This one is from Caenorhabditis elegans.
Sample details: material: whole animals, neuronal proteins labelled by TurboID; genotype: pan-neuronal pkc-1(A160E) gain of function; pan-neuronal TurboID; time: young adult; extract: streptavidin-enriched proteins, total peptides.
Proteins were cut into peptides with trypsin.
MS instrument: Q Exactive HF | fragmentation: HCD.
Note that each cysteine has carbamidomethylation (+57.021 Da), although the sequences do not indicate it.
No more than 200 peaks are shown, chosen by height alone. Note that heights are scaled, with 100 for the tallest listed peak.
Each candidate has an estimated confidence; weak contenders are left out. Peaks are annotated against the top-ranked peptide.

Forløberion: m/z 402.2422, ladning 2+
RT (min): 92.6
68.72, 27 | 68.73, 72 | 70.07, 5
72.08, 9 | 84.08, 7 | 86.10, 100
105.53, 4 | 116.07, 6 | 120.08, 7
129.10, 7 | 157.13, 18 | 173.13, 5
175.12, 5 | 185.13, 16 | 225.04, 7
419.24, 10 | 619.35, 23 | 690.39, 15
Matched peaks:
y1 +R 175.12
y3 +FP 419.24
y5 +SL 619.35
y6 +A 690.39
b2 +LA 185.13
a2 157.13
immonium P 70.07
immonium L/I 86.10
immonium F 120.08
Likeliest peptide: LASLFPR (confidence 95%)
Mods: none | Molecular formula: C38H62N10O9 | Calculated monoisotopic mass: 802.4701 Da | Precursor error: -0.3 ppm | Share of listed intensity explained: 58% | Source protein: Aspartate--tRNA ligase, cytoplasmic (dars-1, Q03577) | Protein's organism: Caenorhabditis elegans | Neutral mass: 802.470 Da | Order not shown by the fragments: S3-L4, F5-P6